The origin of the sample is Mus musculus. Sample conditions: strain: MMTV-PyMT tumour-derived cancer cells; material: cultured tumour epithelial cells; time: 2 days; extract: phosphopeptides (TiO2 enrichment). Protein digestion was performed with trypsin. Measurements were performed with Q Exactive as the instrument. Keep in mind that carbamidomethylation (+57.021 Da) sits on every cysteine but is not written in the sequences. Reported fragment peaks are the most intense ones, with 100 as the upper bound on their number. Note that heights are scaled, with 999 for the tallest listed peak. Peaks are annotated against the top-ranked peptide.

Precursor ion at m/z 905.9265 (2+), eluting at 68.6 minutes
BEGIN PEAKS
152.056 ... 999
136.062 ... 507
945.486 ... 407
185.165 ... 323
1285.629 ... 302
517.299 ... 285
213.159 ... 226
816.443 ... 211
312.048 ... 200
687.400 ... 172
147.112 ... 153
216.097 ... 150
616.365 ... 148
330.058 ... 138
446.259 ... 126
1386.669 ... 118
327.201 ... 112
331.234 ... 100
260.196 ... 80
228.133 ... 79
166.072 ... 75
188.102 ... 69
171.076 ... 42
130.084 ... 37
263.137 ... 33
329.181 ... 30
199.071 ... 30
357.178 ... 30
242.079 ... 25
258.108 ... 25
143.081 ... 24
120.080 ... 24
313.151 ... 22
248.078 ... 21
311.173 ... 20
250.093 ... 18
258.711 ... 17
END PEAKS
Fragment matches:
- 130.084: y1-NH3+
- 147.112: y1+
- 260.196: y2+
- 517.299: y4+
- 687.400: y6+
- 816.443: y7+
Best match: DLLDS(ph)KENEGLQELK
Probability correct: 90%
PTMs: phosphorylation on S5 | Calculated mass: 1809.8397 Da | Mass error: -0.7 ppm | Bond coverage: 5 of 14 | Observed mass: 1809.838 Da